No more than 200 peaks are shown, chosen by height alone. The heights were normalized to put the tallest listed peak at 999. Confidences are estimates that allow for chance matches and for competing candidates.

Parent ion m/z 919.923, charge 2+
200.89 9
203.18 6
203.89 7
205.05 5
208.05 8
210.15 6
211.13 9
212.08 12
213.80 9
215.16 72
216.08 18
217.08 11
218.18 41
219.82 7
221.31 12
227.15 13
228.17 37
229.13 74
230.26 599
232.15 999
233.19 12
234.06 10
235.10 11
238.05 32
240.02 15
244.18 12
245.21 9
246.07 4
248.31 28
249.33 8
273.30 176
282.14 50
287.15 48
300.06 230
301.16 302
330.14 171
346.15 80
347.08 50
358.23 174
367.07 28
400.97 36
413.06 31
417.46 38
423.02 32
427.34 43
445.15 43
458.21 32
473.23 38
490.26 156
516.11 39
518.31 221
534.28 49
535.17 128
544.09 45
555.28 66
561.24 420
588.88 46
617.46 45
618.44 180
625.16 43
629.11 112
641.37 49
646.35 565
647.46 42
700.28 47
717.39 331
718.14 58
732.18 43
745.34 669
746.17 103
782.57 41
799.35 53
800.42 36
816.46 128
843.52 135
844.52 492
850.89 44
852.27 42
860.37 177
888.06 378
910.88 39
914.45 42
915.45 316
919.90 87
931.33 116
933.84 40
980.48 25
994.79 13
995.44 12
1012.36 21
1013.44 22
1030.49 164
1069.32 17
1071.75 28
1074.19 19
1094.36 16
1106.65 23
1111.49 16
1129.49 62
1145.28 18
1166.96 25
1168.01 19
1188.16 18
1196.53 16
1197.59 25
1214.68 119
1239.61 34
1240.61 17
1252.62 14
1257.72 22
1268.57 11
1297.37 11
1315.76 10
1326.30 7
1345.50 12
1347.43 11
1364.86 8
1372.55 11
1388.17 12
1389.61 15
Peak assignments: 232.15 = y2 +GR | 625.16 = y5 +MM[Oxidation]D | 301.16 = b1 +[TMT6plex]-A | 358.23 = b2 +G | 518.31 = b3 +C[Carbamidomethyl] | 646.35 = b4 +Q | 745.34 = b5 +V | 844.52 = b6 +V | 915.45 = b7 +A | 1214.68 = b10 +PSD | 215.16 = y2-NH3 | 1197.59 = b10-NH3 | 273.30 = a1 | 490.26 = a3 | 618.44 = a4 | 717.39 = a5 | 816.46 = a6 | 330.14 = y3-NH3 or a2 | 910.88 = parent-H2O(2+) | 647.46 = b4+i | 746.17 = b5+i
Matches:
1. [TMT6plex]-AGC[Carbamidomethyl]QVVAPSDMM[Oxidation]DGR: tentative, 60%
2. [TMT6plex]-AGC[Carbamidomethyl]QVVAPSDM[Oxidation]MDGR: doubtful, 35%
Protein: Delta-aminolevulinic acid dehydratase (Alad, P10518); Neutral mass: 1837.831 Da

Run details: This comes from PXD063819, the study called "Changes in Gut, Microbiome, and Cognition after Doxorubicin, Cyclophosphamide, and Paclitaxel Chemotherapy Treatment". Sampled organism(s): Mus musculus. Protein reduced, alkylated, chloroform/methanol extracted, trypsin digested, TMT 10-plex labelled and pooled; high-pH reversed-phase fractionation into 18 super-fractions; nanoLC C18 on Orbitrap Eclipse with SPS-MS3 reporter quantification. Cleaved with trypsin. MS used: Orbitrap Eclipse. Low-resolution MS/MS; allow 0.5 m/z on fragment masses.